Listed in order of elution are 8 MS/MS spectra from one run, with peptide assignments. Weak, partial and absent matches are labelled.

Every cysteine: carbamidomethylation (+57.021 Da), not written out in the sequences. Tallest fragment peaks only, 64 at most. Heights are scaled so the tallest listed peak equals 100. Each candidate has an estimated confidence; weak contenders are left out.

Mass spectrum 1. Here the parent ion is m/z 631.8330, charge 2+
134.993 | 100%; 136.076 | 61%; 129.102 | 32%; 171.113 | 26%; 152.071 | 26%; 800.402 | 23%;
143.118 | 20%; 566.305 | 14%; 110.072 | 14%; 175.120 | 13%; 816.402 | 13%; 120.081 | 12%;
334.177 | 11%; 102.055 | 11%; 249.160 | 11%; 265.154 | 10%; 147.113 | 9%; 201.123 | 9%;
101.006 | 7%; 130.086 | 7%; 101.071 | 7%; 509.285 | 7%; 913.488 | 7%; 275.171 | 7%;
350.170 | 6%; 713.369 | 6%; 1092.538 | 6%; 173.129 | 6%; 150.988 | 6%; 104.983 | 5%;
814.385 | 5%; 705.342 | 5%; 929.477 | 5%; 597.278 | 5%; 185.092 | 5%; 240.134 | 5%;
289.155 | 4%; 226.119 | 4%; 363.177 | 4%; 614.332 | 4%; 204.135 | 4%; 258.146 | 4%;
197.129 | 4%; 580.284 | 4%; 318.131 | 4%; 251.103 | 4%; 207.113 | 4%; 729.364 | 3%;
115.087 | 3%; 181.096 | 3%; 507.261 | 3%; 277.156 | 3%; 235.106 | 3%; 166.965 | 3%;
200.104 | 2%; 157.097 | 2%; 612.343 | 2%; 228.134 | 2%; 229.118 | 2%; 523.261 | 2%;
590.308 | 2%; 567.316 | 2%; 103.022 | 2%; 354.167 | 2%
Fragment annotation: no assignments
First choice: no peptide assigned

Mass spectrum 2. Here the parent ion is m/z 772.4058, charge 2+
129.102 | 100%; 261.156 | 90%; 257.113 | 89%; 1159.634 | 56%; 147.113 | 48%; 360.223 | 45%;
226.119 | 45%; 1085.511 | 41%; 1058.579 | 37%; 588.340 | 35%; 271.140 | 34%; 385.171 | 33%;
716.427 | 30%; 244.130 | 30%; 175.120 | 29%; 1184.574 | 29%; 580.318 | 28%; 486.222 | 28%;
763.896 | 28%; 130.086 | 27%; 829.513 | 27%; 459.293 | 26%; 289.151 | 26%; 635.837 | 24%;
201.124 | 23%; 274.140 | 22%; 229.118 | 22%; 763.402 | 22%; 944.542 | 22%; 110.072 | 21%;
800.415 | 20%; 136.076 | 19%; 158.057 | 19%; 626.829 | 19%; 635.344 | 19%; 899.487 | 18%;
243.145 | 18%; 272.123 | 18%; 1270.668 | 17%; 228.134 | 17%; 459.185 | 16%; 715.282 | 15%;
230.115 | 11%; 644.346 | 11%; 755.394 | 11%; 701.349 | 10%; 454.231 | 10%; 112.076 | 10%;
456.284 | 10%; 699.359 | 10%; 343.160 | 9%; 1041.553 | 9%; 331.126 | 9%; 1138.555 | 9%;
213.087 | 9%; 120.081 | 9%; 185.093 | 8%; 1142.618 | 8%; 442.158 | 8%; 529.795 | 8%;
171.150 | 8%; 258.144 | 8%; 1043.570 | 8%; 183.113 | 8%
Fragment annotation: 147.113 -> y1 +K, 261.156 -> y2 +N, 360.223 -> y3 +V, 459.293 -> y4 +V, 588.340 -> y5 +E, 716.427 -> y6 +K, 829.513 -> y7 +L, 944.542 -> y8 +D, 1058.579 -> y9 +N, 529.795 -> y9²⁺, 1159.634 -> y10 +T, 580.318 -> y10²⁺, 644.346 -> y11²⁺ +Q, 257.113 -> b2 +(fo)-EV, 385.171 -> b3 +Q, 486.222 -> b4 +T, 715.282 -> b6 +ND, 1085.511 -> b9 +LKE, 1184.574 -> b10 +V, 129.102 -> y1-H2O, 130.086 -> y1-NH3, 243.145 -> y2-H2O, 244.130 -> y2-NH3, 1041.553 -> y9-NH3, 1142.618 -> y10-NH3, 1270.668 -> y11-NH3, 635.344 -> y11-H2O²⁺, 635.837 -> y11-NH3²⁺, 229.118 -> a2, 763.402 -> prec-H2O²⁺, 763.896 -> prec-NH3²⁺, 228.134 -> internal VQ, 230.115 -> internal QT, 258.144 -> internal KE, 331.126 -> internal TND, 343.160 -> internal NDL, 456.284 -> internal KEVV, 459.185 -> internal QTND
First choice: (fo)-EVQTNDLKEVVNK
Conf.: 90%
Share of listed intensity explained: 72%
Residues whose order the peaks leave open: E1-V2

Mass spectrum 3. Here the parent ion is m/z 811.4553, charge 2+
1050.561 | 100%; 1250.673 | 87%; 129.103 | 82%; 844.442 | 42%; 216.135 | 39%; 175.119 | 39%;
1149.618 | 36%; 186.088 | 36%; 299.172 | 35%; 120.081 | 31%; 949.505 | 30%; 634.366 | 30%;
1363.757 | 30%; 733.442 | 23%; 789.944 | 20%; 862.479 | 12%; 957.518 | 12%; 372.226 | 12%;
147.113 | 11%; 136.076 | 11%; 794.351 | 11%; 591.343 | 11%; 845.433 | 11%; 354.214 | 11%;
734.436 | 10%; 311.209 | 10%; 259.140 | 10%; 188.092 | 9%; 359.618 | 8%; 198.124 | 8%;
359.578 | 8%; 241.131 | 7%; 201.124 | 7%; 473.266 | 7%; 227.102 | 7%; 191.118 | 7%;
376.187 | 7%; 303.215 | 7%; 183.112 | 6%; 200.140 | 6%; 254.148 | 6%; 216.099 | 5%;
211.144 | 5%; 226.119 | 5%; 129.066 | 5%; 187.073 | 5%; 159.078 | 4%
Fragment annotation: 175.119 -> y1 +R, 303.215 -> y2 +K, 634.366 -> y5 +PFS, 733.442 -> y6 +V, 862.479 -> y7 +E, 949.505 -> y8 +S, 1050.561 -> y9 +T, 1149.618 -> y10 +V, 1250.673 -> y11 +T, 1363.757 -> y12 +I, 259.140 -> b2 +(carb)-SK, 372.226 -> b3 +I, 473.266 -> b4 +T, 241.131 -> b2-H2O, 354.214 -> b3-H2O, 183.112 -> internal TV-H2O, 198.124 -> internal SK-H2O, 201.124 -> internal TV, 216.135 -> internal SK, 120.081 -> imm F
First choice: (carb)-SKITVTSEVPFSKR
Conf.: 80%
Runners-up: SK(carb)ITVTSEVPFSKR (prob. 5%)
The fragments leave the site open.
Protein: Large ribosomal subunit protein eL22 (Rpl22, P67984)

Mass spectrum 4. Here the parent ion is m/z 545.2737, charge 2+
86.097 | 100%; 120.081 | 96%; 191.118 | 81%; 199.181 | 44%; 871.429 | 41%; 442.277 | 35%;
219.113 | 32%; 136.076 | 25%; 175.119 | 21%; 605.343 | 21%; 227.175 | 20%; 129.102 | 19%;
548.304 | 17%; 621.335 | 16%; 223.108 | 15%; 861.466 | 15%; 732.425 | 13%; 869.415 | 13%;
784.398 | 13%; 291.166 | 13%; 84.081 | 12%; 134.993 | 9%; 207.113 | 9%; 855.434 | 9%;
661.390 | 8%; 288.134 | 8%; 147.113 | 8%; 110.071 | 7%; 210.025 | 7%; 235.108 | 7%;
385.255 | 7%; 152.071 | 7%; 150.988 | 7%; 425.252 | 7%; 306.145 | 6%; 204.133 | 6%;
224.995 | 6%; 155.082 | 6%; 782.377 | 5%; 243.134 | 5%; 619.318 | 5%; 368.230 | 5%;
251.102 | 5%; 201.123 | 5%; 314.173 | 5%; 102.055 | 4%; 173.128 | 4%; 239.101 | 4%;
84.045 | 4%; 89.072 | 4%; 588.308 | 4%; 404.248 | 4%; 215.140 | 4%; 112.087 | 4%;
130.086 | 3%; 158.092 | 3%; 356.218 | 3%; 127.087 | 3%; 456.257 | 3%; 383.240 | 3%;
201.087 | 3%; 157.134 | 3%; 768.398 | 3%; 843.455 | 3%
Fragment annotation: no assignments
First choice: unknown

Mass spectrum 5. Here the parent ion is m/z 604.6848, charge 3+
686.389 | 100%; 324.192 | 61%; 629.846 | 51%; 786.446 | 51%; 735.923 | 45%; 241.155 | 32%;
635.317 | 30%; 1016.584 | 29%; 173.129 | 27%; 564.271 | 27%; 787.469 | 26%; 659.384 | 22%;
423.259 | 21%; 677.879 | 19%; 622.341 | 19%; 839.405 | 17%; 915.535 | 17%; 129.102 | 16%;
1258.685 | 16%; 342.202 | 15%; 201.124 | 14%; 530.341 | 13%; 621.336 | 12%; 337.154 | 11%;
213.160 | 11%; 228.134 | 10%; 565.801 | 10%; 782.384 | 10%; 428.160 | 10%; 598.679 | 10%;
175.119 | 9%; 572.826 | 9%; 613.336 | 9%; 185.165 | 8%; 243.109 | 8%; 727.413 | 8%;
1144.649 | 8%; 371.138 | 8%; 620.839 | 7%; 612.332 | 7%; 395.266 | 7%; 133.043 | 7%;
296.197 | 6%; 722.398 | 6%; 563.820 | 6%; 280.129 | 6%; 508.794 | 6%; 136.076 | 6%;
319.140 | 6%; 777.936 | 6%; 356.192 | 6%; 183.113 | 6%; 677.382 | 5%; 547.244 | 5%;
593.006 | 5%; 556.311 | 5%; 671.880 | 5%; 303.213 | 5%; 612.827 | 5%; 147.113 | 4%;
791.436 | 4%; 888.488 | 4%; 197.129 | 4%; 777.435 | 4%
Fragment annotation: 147.113 -> y1 +K, 303.213 -> y2 +R, 530.341 -> y4 +NL, 659.384 -> y5 +E, 915.535 -> y7 +QK, 1016.584 -> y8 +T, 508.794 -> y8²⁺, 1144.649 -> y9 +Q, 572.826 -> y9²⁺, 1258.685 -> y10 +N, 629.846 -> y10²⁺, 686.389 -> y11²⁺ +I, 735.923 -> y12²⁺ +V, 786.446 -> y13²⁺ +T, 241.155 -> b2 +(fo)-VL, 342.202 -> b3 +T, 129.102 -> y1-H2O, 563.820 -> y9-H2O²⁺, 620.839 -> y10-H2O²⁺, 621.336 -> y10-NH3²⁺, 677.382 -> y11-H2O²⁺, 677.879 -> y11-NH3²⁺, 727.413 -> y12-NH3²⁺, 777.435 -> y13-H2O²⁺, 777.936 -> y13-NH3²⁺, 324.192 -> b3-H2O, 423.259 -> b4-H2O, 213.160 -> a2, 598.679 -> prec-H2O³⁺, 173.129 -> internal TV-CO, 183.113 -> internal TV-H2O, 201.124 -> internal TV, 228.134 -> internal IN, 243.109 -> internal NQ, 356.192 -> internal INQ
First choice: (fo)-VLTVINQTQKENLRK
Conf.: 80%

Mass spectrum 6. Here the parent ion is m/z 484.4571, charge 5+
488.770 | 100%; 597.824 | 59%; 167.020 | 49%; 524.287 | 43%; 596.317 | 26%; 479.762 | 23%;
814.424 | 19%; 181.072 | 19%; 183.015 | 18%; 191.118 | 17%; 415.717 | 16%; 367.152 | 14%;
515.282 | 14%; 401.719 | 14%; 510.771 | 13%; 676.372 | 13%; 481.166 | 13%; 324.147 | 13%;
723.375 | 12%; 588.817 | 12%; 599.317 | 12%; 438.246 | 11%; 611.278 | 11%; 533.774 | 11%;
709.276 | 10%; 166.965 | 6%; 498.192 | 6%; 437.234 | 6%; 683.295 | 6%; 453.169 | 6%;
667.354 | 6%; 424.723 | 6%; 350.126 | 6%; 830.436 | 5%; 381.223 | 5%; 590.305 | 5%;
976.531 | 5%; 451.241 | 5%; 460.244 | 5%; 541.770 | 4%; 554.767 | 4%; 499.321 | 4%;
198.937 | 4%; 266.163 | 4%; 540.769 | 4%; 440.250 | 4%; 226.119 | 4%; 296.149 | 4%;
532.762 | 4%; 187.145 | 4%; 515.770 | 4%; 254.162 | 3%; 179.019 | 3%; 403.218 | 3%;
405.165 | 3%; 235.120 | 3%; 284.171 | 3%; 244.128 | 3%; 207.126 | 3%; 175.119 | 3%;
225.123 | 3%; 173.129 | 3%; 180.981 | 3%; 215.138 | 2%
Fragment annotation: 284.171 -> y2 +HK, 381.223 -> y3 +P, 191.118 -> y3²⁺, 438.246 -> y4 +G, 723.375 -> y7 +PST, 440.250 -> y8²⁺ +R, 976.531 -> y9 +P, 488.770 -> y9²⁺, 524.287 -> y10²⁺ +A, 597.824 -> y11²⁺ +F, 181.072 -> b1 +(carb)-H, 367.152 -> b2 +W, 498.192 -> b3 +M, 611.278 -> b4 +L, 266.163 -> y2-H2O, 479.762 -> y9-H2O²⁺, 515.282 -> y10-H2O²⁺, 515.770 -> y10-NH3²⁺, 588.817 -> y11-H2O²⁺, 667.354 -> y13-NH3²⁺, 554.767 -> b9-NH3²⁺, 187.145 -> internal LT-CO, 207.126 -> internal PH-CO, 215.138 -> internal LT, 235.120 -> internal PH, 244.128 -> internal DK, 254.162 -> internal PR, 596.317 -> internal PRPSTG
First choice: (carb)-HWMLDKLTGVFAPRPSTGPHK
Conf.: 90%
Share of listed intensity explained: 58%
Protein: Small ribosomal subunit protein eS4 (Rps4x, P62702)
Residues whose order the peaks leave open: D5-V10, P15-T17, H20-K21

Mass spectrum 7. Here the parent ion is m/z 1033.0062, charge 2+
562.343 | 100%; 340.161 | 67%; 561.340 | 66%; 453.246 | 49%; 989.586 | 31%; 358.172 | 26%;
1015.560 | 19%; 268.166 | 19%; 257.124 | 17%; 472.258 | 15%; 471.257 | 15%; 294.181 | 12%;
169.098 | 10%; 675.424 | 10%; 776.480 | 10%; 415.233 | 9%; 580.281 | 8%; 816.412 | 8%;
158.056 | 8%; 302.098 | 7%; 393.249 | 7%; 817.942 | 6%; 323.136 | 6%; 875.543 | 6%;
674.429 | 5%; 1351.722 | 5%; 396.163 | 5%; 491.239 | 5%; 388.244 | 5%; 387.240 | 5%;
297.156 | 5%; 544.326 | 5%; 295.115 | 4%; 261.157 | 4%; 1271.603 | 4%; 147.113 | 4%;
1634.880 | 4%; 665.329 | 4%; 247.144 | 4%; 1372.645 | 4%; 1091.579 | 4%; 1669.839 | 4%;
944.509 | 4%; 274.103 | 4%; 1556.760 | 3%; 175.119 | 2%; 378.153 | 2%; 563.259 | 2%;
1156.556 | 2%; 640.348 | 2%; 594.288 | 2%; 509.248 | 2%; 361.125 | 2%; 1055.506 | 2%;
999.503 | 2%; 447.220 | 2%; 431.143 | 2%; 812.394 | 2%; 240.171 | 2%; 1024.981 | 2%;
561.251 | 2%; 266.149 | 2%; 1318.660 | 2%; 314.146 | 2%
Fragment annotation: 147.113 -> y1 +K, 261.157 -> y2 +N, 447.220 -> y4 +GE, 594.288 -> y5 +F, 665.329 -> y6 +A, 812.394 -> y7 +F, 1055.506 -> y10 +GSV, 1156.556 -> y11 +T, 1271.603 -> y12 +D, 1372.645 -> y13 +T, 1556.760 -> y15 +AL, 1669.839 -> y16 +L, 158.056 -> b1 +(carb)-N, 295.115 -> b2 +H, 396.163 -> b3 +T, 509.248 -> b4 +L, 580.281 -> b5 +A, 378.153 -> b3-H2O, 491.239 -> b4-H2O, 563.259 -> b5-NH3
First choice: (carb)-NHTLALTDTGSVFAFGENK
Conf.: 40%

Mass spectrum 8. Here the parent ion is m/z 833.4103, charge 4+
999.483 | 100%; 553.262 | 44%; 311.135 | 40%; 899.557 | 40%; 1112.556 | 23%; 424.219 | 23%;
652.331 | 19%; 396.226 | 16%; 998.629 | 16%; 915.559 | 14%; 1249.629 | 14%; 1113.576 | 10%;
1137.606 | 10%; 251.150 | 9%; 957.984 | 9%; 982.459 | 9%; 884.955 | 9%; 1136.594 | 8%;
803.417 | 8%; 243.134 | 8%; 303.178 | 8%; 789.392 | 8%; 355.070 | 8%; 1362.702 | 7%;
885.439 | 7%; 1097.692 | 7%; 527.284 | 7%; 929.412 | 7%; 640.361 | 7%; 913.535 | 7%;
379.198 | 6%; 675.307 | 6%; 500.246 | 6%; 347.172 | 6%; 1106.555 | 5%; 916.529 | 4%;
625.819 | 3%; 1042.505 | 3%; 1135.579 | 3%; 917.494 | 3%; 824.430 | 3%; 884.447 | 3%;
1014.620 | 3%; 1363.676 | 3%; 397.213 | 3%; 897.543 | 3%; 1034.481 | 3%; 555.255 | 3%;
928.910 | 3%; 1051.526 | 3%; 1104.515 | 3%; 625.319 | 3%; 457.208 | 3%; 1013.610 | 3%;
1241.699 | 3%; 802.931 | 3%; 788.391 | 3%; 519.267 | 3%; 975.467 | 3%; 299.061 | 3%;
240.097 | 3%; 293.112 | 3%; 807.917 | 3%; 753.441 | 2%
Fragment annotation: 303.178 -> y2 +QR, 675.307 -> y5 +NEE, 788.391 -> y6 +L, 999.483 -> y8 +PN, 500.246 -> y8²⁺, 1112.556 -> y9 +L, 1249.629 -> y10 +H, 625.319 -> y10²⁺, 1362.702 -> y11 +L, 802.931 -> y13²⁺ +EI, 884.447 -> y14²⁺ +Y, 957.984 -> y15²⁺ +F, 457.208 -> b4, 975.467 -> b8, 982.459 -> y8-NH3, 553.262 -> internal FYEI, 625.819 -> y10²⁺ isotope
First choice: (fo)-ADNKFNKEQQNAFYEILHLPNLNEEQR
Conf.: 30%
Runners-up: ADNK(fo)FNKEQQNAFYEILHLPNLNEEQR (prob. 5%)
The fragments leave the site open.

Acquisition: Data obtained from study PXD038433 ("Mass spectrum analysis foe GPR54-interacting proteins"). Species sampled: Mus musculus. The study asks how the GPCR Gpr54, activated by kisspeptin-10 (Kp-10), controls Src kinase activity in osteoclasts. Gpr54 was immunoprecipitated from RAW264.7 macrophage lysates with or without 20 minutes of Kp-10 treatment, and co-precipitated proteins, especially phosphatases, were identified by label-free mass spectrometry. Conditions of this sample: strain: RAW264.7; material: macrophage cell line whole-cell lysate; time: 20 minutes; extract: anti-Gpr54 immunoprecipitation, on-bead tryptic digest. Cleavage enzyme: trypsin. Spectra from Q Exactive, fragmentation method HCD.